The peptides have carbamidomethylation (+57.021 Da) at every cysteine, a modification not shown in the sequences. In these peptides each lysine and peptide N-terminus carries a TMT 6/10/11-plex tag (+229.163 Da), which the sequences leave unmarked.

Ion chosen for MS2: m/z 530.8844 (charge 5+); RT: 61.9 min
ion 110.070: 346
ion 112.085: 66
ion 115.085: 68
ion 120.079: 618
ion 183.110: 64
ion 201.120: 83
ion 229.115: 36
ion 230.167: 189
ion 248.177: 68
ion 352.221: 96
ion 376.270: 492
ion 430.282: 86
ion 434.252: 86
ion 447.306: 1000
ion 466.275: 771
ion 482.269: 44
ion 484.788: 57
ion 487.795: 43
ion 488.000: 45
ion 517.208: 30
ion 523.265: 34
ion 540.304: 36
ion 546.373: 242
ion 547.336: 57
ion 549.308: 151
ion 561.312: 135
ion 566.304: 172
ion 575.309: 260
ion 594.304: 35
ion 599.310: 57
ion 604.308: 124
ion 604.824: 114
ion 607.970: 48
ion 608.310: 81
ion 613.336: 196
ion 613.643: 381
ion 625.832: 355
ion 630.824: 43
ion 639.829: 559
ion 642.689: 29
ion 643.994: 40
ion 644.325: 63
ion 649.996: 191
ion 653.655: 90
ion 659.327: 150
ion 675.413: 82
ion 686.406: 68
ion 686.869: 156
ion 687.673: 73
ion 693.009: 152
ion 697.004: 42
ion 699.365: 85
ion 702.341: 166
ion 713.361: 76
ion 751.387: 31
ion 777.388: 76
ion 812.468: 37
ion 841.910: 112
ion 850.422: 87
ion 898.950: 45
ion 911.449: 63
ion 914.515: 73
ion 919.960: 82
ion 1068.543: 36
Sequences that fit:
1. GFIRLDMSEFQERHEVAK (confidence 0.99)
PTMs: only the fixed ones
Formula: C112[13C]8H190N30[15N]2O33S
Theoretical neutral mass: 2649.4103 Da
Explained intensity: 77%
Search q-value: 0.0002
Peak assignments:
ion 110.070: 346 [immonium H]
ion 112.085: 66 [immonium R-NH3]
ion 115.085: 68 [?]
ion 120.079: 618 [immonium F]
ion 183.110: 64 [?]
ion 201.120: 83 [internal-LD-CO]
ion 229.115: 36 [internal-LD]
ion 230.167: 189 [cleaved tag]
ion 248.177: 68 [?]
ion 352.221: 96 [b4++]
ion 376.270: 492 [y1]
ion 430.282: 86 [y2-NH3]
ion 434.252: 86 [b2]
ion 447.306: 1000 [y2]
ion 466.275: 771 [b6++]
ion 482.269: 44 [?]
ion 484.788: 57 [y6++]
ion 487.795: 43 [?]
ion 488.000: 45 [?]
ion 517.208: 30 [?]
ion 523.265: 34 [?]
ion 540.304: 36 [y7-H2O++]
ion 546.373: 242 [y3]
ion 547.336: 57 [b3]
ion 549.308: 151 [y7++]
ion 561.312: 135 [?]
ion 566.304: 172 [b8-H2O++]
ion 575.309: 260 [b8++]
ion 594.304: 35 [?]
ion 599.310: 57 [?]
ion 604.308: 124 [?]
ion 604.824: 114 [y8-NH3++]
ion 607.970: 48 [?]
ion 608.310: 81 [?]
ion 613.336: 196 [y8++]
ion 613.643: 381 [b13+++]
ion 625.832: 355 [?]
ion 630.824: 43 [b9-H2O++]
ion 639.829: 559 [b9++]
ion 642.689: 29 [?]
ion 643.994: 40 [?]
ion 644.325: 63 [?]
ion 649.996: 191 [?]
ion 653.655: 90 [?]
ion 659.327: 150 [b14+++]
ion 675.413: 82 [y4]
ion 686.406: 68 [b4-NH3]
ion 686.869: 156 [y9++]
ion 687.673: 73 [?]
ion 693.009: 152 [?]
ion 697.004: 42 [?]
ion 699.365: 85 [?]
ion 702.341: 166 [b15+++]
ion 713.361: 76 [b10++]
ion 751.387: 31 [y10++]
ion 777.388: 76 [b11++]
ion 812.468: 37 [y5]
ion 841.910: 112 [b12++]
ion 850.422: 87 [?]
ion 898.950: 45 [?]
ion 911.449: 63 [b13-NH3++]
ion 914.515: 73 [b6-NH3]
ion 919.960: 82 [b13++]
ion 1068.543: 36 [?]

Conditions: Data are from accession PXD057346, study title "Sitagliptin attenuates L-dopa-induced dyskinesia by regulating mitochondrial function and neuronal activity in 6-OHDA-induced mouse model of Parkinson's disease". In terms of species, the sample is from Mus musculus. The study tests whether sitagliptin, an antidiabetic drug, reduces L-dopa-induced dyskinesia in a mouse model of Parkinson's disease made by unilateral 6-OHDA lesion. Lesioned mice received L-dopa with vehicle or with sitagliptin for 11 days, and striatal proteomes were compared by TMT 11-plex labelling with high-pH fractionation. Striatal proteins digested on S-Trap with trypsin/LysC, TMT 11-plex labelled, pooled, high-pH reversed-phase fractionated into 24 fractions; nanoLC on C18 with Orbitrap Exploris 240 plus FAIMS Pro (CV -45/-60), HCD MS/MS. Experimental condition: run type: fraction series; material: striatum; mixed conditions: vehicle + L-dopa and sitagliptin + L-dopa; fraction: fraction 11. Enzymatic digestion was performed using trypsin. Fragmentation by HCD; spectra measured on Orbitrap Exploris 240.